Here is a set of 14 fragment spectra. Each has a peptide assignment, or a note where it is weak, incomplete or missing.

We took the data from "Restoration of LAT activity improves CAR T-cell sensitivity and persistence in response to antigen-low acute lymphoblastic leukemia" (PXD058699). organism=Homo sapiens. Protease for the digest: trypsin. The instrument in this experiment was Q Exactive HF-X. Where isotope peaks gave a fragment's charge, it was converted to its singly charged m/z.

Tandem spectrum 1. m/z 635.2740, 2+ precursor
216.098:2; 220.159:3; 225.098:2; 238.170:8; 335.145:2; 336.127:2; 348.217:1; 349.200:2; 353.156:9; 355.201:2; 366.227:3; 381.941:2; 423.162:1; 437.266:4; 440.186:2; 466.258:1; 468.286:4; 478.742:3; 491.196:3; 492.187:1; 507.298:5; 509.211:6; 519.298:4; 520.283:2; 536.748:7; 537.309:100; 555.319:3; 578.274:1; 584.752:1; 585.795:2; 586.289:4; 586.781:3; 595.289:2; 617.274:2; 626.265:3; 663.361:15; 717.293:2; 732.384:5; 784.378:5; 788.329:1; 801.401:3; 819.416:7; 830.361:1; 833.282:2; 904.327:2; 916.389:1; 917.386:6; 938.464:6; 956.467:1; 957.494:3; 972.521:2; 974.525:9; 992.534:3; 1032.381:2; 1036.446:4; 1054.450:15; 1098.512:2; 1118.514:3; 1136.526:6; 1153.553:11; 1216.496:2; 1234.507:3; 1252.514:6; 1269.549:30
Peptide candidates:
1. TNHSS[Phospho]PEAQSK[Label:2H(4)], probability 99%
Explained intensity: 41% | Bond coverage: 8 of 10
Assigned peaks:
- 238.170: y2
- 366.227: y3
- 437.266: y4
- 663.361: y6
- 830.361: y7
- 917.386: y8
- 1054.450: y9
- 584.752: y10++
- 216.098: b2
- 353.156: b3
- 440.186: b4
- 833.282: b7
- 904.327: b8
- 1032.381: b9
- 220.159: y2-H2O
- 348.217: y3-H2O
- 349.200: y3-NH3
- 732.384: y7-H3PO4
- 819.416: y8-H3PO4
- 956.467: y9-H3PO4
- 1036.446: y9-H2O
- 478.742: y9-H3PO4++
- 335.145: b3-H2O
- 336.127: b3-NH3
- 423.162: b4-NH3
- 509.211: b5-H3PO4
- 586.289: prec-H3PO4++
- 626.265: prec-H2O++
- 1269.549: prec

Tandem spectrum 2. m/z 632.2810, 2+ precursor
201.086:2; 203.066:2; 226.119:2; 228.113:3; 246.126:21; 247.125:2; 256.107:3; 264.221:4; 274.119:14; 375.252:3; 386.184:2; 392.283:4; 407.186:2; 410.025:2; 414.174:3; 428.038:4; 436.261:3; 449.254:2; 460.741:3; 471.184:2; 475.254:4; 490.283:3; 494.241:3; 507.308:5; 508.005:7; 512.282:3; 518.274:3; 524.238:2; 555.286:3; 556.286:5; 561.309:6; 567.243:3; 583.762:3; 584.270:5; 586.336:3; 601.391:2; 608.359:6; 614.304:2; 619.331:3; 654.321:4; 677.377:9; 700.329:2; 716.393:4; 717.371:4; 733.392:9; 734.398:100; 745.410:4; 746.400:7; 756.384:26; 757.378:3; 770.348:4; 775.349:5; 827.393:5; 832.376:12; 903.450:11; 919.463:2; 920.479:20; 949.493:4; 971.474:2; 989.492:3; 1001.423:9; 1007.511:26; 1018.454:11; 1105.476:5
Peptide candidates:
1. SASWGS[Phospho]TDQLK[Label:2H(4)], probability 98%
Explained intensity: 55% | Bond coverage: 8 of 10
Assigned peaks:
- 264.221: y2
- 392.283: y3
- 507.308: y4
- 608.359: y5
- 775.349: y6
- 832.376: y7
- 1018.454: y8
- 1105.476: y9
- 375.252: y3-NH3
- 490.283: y4-NH3
- 677.377: y6-H3PO4
- 734.398: y7-H3PO4
- 920.479: y8-H3PO4
- 1001.423: y8-NH3
- 460.741: y8-H3PO4++
- 1007.511: y9-H3PO4
- 414.174: b4-H2O
- 256.107: int SW-H2O
- 274.119: int SW

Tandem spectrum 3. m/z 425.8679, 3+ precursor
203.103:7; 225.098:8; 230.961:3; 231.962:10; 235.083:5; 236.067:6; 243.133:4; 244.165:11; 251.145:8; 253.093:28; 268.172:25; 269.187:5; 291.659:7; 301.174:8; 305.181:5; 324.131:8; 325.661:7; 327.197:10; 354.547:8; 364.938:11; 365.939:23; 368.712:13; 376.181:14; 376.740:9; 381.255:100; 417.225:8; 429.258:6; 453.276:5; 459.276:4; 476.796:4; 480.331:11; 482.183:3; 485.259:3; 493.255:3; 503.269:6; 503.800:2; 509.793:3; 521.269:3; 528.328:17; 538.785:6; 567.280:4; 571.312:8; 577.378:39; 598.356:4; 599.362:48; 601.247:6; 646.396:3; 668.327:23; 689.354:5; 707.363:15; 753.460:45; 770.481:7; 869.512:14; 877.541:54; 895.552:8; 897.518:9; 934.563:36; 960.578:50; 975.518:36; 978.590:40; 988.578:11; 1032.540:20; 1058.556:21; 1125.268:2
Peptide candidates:
1. TTS[Phospho]R[Label:13C(6)]S[Phospho]PVLSR[Label:13C(6)], probability 85%
2. TT[Phospho]SR[Label:13C(6)]S[Phospho]PVLSR[Label:13C(6)], probability 5%
Explained intensity: 26% | Bond coverage: 5 of 9
Assigned peaks, assuming the first:
- 268.172: y2
- 381.255: y3
- 480.331: y4
- 577.378: y5
- 203.103: b2
- 251.145: y2-NH3
- 646.396: y6-H3PO4
- 975.518: y8-H3PO4
- 538.785: y9-H3PO4++
- 601.247: b5-H3PO4

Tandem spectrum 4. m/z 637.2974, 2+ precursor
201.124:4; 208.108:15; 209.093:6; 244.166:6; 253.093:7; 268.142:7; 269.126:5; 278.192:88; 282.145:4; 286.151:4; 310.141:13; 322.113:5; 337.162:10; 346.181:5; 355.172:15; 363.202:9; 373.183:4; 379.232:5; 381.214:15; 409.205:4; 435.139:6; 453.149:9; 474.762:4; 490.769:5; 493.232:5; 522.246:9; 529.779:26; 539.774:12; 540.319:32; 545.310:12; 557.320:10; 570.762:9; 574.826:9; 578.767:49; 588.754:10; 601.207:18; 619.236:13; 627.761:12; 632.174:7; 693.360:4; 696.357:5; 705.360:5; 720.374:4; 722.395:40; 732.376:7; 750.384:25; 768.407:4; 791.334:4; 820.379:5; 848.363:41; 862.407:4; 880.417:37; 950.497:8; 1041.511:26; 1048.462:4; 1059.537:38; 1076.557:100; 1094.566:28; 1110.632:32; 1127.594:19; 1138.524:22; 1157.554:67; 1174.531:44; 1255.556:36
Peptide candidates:
1. QPTVGGT[Phospho]SSTPR[Label:13C(6)], probability 25%
2. QPTVGGTS[Phospho]STPR[Label:13C(6)], probability 25%
3. QPTVGGTSS[Phospho]TPR[Label:13C(6)], probability 20%
4. QPTVGGTSST[Phospho]PR[Label:13C(6)], probability 15%
Assigned peaks, assuming the first:
- 278.192: y2
- 791.334: y7
- 848.363: y8
- 1048.462: y10
- 693.360: y7-H3PO4
- 750.384: y8-H3PO4
- 950.497: y10-H3PO4
- 208.108: b2-H2O
- 209.093: b2-NH3
- 310.141: b3-NH3
- 409.205: b4-NH3

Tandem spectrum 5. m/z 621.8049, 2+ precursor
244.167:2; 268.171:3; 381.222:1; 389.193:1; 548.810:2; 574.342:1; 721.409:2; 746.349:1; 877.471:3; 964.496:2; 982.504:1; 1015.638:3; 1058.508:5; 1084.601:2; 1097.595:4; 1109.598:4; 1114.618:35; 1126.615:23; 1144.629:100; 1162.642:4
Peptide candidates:
1. R[Label:13C(6)]GGPISFSS[Phospho]SR[Label:13C(6)], probability 50%
2. R[Label:13C(6)]GGPISFS[Phospho]SSR[Label:13C(6)], probability 40%
Assigned peaks, assuming the first:
- 268.171: y2
- 574.342: b6
- 721.409: b7
- 982.504: y10-H3PO4
- 877.471: b9-H3PO4
- 964.496: b10-H3PO4

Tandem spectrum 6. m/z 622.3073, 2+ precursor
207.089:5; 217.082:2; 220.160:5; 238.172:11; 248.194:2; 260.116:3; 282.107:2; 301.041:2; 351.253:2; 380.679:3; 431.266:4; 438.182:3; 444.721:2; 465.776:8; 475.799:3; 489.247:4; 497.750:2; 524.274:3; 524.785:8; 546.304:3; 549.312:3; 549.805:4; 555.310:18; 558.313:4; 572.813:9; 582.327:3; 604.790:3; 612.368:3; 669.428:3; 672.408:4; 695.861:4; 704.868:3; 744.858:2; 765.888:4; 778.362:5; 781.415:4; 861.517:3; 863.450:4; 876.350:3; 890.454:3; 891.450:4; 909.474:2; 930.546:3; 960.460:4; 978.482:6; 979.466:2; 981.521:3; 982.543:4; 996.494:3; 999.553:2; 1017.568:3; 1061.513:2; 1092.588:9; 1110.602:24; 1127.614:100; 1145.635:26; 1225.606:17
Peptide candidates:
1. QSS[Phospho]SR[Label:13C(6)]FNLSK[Label:2H(4)], probability 75%
Assigned peaks:
- 238.172: y2
- 351.253: y3
- 612.368: y5
- 861.517: y7
- 431.266: y7++
- 220.160: y2-H2O
- 930.546: y8-H3PO4
- 465.776: y8-H3PO4++
- 1017.568: y9-H3PO4
- 876.350: b7-NH3
- 438.182: b7-H2O++

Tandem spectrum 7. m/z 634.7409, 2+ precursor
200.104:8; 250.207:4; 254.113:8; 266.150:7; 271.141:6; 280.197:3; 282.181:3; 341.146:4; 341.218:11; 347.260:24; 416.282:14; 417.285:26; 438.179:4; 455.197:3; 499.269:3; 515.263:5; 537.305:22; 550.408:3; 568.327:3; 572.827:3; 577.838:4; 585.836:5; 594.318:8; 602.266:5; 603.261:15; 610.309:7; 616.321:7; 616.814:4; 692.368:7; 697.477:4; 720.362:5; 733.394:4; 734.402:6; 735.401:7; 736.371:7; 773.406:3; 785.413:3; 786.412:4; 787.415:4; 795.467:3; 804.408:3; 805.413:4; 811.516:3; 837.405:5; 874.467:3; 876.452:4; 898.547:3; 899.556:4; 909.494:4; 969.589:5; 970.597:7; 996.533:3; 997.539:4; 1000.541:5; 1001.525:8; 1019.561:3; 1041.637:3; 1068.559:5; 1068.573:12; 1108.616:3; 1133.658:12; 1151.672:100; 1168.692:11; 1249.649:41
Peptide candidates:
1. M[Oxidation]SDTGS[Phospho]PGMQR[Label:13C(6)], probability 30%
2. MSDT[Phospho]GSPGM[Oxidation]QR[Label:13C(6)], probability 10%
Assigned peaks, assuming the first:
- 594.318: y5
- 720.362: y7-H3PO4

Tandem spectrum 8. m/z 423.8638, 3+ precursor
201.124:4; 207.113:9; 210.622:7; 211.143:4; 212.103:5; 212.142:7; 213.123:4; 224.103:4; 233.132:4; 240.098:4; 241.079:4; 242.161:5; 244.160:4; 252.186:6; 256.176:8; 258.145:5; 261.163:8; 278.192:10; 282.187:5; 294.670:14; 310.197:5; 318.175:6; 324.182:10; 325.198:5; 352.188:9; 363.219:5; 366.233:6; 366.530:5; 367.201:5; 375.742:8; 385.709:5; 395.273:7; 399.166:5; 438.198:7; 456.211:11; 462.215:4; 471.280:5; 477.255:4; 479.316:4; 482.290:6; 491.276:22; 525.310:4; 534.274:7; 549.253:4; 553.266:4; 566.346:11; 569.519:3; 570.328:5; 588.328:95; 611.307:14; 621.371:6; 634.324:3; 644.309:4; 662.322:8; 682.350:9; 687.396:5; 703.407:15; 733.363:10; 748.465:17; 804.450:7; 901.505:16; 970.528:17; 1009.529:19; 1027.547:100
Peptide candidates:
1. GSGS[Phospho]PTHSLSQK[Label:2H(4)], probability 70%
2. GS[Phospho]GSPTHSLSQK[Label:2H(4)], probability 25%
Assigned peaks, assuming the first:
- 366.233: y3
- 479.316: y4
- 566.346: y5
- 703.407: y6
- 804.450: y7
- 901.505: y8
- 970.528: y9-H3PO4
- 1027.547: y10-H3PO4

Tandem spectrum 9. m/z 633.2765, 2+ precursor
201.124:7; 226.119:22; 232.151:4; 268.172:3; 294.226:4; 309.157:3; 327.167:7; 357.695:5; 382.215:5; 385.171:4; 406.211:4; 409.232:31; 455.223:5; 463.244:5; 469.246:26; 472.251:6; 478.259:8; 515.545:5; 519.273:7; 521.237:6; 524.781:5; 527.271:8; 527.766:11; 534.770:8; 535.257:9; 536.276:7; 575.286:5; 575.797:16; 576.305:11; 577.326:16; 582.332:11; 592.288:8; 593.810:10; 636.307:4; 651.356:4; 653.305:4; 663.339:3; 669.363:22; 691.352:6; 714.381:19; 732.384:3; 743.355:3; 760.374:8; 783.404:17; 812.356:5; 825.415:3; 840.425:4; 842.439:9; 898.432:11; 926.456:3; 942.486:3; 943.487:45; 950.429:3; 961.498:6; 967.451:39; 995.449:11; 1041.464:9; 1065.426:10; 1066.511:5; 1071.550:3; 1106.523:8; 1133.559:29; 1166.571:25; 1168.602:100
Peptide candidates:
1. TVS[Phospho]DNSLSNSR[Label:13C(6)], probability 99%
Explained intensity: 22% | Bond coverage: 8 of 10
Assigned peaks:
- 268.172: y2
- 382.215: y3
- 469.246: y4
- 582.332: y5
- 669.363: y6
- 783.404: y7
- 898.432: y8
- 1065.426: y9
- 201.124: b2
- 651.356: y6-H2O
- 967.451: y9-H3PO4
- 385.171: b4-H3PO4

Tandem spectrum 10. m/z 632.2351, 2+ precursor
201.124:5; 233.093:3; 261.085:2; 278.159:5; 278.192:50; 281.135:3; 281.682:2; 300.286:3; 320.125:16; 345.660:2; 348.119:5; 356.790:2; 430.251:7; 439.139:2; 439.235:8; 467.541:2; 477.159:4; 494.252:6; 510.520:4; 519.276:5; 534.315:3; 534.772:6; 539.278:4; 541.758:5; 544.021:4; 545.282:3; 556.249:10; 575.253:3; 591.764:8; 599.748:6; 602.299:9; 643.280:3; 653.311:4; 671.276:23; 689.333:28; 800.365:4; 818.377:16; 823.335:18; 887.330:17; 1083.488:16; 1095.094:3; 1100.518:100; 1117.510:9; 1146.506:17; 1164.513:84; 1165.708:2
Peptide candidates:
1. DS[Phospho]YESYGNSR[Label:13C(6)], probability 90%
Explained intensity: 13% | Bond coverage: 4 of 9
Assigned peaks:
- 439.235: y4
- 602.299: y5
- 689.333: y6
- 818.377: y7
- 800.365: y7-H2O
- 348.119: b3-H3PO4
- 477.159: b4-H3PO4

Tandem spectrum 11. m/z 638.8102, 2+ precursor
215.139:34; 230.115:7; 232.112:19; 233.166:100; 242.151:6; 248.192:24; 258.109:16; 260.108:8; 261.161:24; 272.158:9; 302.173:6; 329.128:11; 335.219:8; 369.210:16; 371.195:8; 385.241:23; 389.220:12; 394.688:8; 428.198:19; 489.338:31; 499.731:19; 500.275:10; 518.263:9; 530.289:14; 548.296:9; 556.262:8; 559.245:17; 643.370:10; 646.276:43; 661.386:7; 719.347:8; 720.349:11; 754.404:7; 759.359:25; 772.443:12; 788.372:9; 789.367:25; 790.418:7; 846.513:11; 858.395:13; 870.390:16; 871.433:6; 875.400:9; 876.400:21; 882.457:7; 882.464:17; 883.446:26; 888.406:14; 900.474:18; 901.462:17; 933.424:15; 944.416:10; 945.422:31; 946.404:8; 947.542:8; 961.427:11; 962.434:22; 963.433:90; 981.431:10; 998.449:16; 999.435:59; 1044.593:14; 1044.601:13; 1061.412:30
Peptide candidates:
1. FIQELSGSS[Phospho]PK[Label:2H(4)], probability 70%
2. FIQELSGS[Phospho]SPK[Label:2H(4)], probability 30%
Assigned peaks, assuming the first:
- 248.192: y2
- 559.245: y5
- 646.276: y6
- 759.359: y7
- 888.406: y8
- 261.161: b2
- 389.220: b3
- 518.263: b4
- 548.296: y6-H3PO4
- 661.386: y7-H3PO4
- 870.390: y8-H2O
- 998.449: y9-H2O
- 999.435: y9-NH3
- 499.731: y9-H2O++
- 233.166: a2
- 371.195: int IQE

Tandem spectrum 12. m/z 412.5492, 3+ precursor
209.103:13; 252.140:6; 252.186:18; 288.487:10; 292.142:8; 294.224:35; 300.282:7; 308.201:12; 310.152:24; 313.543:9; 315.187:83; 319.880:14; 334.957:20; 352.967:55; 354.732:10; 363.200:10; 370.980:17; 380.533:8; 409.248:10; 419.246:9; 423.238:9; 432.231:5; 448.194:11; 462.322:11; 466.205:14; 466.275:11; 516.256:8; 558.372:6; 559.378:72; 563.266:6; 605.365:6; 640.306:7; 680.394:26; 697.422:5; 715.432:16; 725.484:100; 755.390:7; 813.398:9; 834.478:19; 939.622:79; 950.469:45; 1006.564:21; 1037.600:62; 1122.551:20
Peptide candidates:
1. ITAHSS[Phospho]PPLTK[Label:2H(4)], probability 80%
2. ITAHS[Phospho]SPPLTK[Label:2H(4)], probability 20%
Assigned peaks, assuming the first:
- 252.186: y2
- 462.322: y4
- 559.378: y5
- 813.398: y7
- 950.469: y8
- 1122.551: y10
- 423.238: b4
- 715.432: y7-H3PO4
- 292.142: int TAH-H2O
- 310.152: int TAH
- 409.248: int PPLT

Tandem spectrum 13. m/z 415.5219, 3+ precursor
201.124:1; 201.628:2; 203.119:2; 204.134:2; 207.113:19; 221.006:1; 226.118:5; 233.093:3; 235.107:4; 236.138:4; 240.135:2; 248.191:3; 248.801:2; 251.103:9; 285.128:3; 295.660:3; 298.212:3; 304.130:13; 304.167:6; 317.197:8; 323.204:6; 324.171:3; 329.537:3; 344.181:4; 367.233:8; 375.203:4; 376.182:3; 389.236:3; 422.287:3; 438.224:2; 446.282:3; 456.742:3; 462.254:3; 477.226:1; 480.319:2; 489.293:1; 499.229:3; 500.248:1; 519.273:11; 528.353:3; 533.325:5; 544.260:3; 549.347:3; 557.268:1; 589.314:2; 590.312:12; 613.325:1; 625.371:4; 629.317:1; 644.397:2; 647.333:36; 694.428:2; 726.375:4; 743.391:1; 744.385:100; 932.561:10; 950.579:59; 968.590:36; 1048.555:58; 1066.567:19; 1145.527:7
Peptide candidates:
1. AYS[Phospho]VPGAGGHSR[Label:13C(6)], probability 99%
Explained intensity: 41% | Bond coverage: 7 of 11
Assigned peaks:
- 203.119: y3++
- 462.254: y4
- 519.273: y5
- 590.312: y6
- 295.660: y6++
- 647.333: y7
- 324.171: y7++
- 744.385: y8
- 235.107: b2
- 629.317: y7-H2O
- 726.375: y8-H2O
- 456.742: y10-H3PO4++
- 304.130: b3-H3PO4
- 500.248: b5-H3PO4
- 557.268: b6-H3PO4
- 207.113: a2
- 226.118: int PGA

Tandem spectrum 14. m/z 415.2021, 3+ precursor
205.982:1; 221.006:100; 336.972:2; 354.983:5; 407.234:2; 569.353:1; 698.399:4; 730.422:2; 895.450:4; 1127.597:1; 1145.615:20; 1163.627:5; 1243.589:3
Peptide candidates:
1. S[Phospho]R[Label:13C(6)]SEER[Label:13C(6)]PER[Label:13C(6)], probability 60%
2. SR[Label:13C(6)]S[Phospho]EER[Label:13C(6)]PER[Label:13C(6)], probability 25%
Assigned peaks, assuming the first:
- 407.234: y3
- 569.353: y4
- 698.399: y5
- 1243.589: prec